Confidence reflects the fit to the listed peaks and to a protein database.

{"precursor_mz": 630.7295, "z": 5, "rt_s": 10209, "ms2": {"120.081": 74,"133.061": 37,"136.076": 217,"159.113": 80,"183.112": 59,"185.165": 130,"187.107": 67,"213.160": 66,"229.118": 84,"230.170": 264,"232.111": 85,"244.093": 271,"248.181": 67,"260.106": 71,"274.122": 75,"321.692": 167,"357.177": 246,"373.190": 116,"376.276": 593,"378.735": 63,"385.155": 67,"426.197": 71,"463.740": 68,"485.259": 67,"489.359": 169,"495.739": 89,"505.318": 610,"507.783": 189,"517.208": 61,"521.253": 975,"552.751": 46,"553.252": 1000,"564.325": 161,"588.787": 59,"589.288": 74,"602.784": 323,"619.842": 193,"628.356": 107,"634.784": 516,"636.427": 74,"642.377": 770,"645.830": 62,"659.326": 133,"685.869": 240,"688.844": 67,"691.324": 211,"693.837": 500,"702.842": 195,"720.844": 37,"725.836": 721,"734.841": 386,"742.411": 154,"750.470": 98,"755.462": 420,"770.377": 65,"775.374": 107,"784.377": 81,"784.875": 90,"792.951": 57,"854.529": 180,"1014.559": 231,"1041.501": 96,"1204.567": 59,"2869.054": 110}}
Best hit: [TMT6plex]-RM[Oxidation]PC[Carbamidomethyl]AEDYLSVVLN[Deamidated]QLC[Carbamidomethyl]VLHEK[TMT6plex] (confidence 0.80) or [TMT6plex]-RMP[Oxidation]C[Carbamidomethyl]AEDYLSVVLN[Deamidated]QLC[Carbamidomethyl]VLHEK[TMT6plex] (confidence 0.15) or [TMT6plex]-RM[Oxidation]PC[Carbamidomethyl]AEDYLSVVLNQ[Deamidated]LC[Carbamidomethyl]VLHEK[TMT6plex] (confidence 0.05)
Source protein: Albumin (ALB, P02768) | Position in protein: 469-490 | Protein's organism: Homo sapiens | Precursor neutral mass: 3148.611 Da
Peak labels (best match): {"136.076": "immonium Y", "159.113": "internal-SV-CO", "185.165": "internal-VL-CO", "187.107": "internal-SV", "213.160": "internal-VL", "229.118": "internal-LN[Deamidated]", "230.170": "whole tag", "232.111": "internal-C[Carbamidomethyl]V-CO", "244.093": "internal-N[Deamidated]Q", "260.106": "internal-C[Carbamidomethyl]V", "274.122": "internal-LC[Carbamidomethyl]", "321.692": "y3 2+", "357.177": "internal-LN[Deamidated]Q", "373.190": "internal-LC[Carbamidomethyl]V", "376.276": "y1", "495.739": "b6 2+", "505.318": "y2", "507.783": "y6 2+", "517.208": "internal-N[Deamidated]QLC[Carbamidomethyl]", "553.252": "b7 2+", "564.325": "y7 2+", "619.842": "y8-NH3 2+", "628.356": "y8 2+", "634.784": "b8 2+", "642.377": "y3", "685.869": "y9 2+", "691.324": "b9 2+", "725.836": "b10-H2O 2+", "734.841": "b10 2+", "742.411": "y10 2+", "755.462": "y4", "775.374": "b11-H2O 2+", "784.377": "b11 2+", "784.875": "b11 2+ isotope", "854.529": "y5", "1014.559": "y6", "1041.501": "b7-CH4SO", "1204.567": "b8-CH4SO"}

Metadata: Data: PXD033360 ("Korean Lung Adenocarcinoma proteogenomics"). Origin (species): Homo sapiens. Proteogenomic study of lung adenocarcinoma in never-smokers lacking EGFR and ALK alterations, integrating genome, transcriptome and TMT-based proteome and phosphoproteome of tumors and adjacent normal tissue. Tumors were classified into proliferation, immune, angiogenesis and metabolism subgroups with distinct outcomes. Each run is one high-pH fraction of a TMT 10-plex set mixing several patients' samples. The sample: material: lung tissue; clinical group: never-smoker lung adenocarcinoma without EGFR or ALK alteration; extract: tryptic peptides, high-pH reversed-phase fraction, global proteome; fraction: 6. Digest: trypsin. Instrument and fragmentation method: Q Exactive, HCD.